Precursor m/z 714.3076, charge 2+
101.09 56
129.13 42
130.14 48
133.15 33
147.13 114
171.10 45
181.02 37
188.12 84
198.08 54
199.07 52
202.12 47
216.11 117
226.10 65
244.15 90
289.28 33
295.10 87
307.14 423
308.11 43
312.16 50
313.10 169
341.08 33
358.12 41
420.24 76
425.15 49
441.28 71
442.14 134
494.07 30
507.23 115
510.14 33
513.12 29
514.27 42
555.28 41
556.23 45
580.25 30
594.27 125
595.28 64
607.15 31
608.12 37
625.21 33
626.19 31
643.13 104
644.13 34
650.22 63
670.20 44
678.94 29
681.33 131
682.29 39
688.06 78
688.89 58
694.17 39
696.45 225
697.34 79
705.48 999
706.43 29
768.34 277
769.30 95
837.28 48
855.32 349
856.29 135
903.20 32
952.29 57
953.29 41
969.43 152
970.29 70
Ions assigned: y_1 = 147.13; y_2 = 307.14; y_3 = 420.24; y_4 = 507.23; y_5 = 594.27; y_6 = 681.33; y_7 = 768.34; y_8 = 855.32; y_9 = 969.43; b_2 = 216.11; y_1-18 = 129.13; y_1-17 = 130.14; b_2-18 = 198.08; b_3-18 = 312.16; b_3-17 = 313.10; b_4-18 = 441.28; b_4-17 = 442.14; b_5-18 = 555.28; b_5-17 = 556.23; a_1 = 101.09; a_2 = 188.12; precursor-18^2 = 705.48; y_5 13C = 595.28; y_6 13C = 682.29; y_7 13C = 769.30; y_8 13C = 856.29; y_9 13C = 970.29
Call: QSNENSSSSSIC(cam)K
Match confidence: confident
Modifications: carbamidomethylation on C12
Chemical formula: C53H90N18O26S
Theoretical neutral mass: 1426.5994 Da
Error: +0.8 ppm
Intensity explained: 68%
Backbone bonds with an ion: 10 of 12
Precursor neutral mass: 1426.601 Da

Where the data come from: The sample was digested using trypsin. These are HCD spectra. The fragment scans are low resolution (about ±0.5 m/z).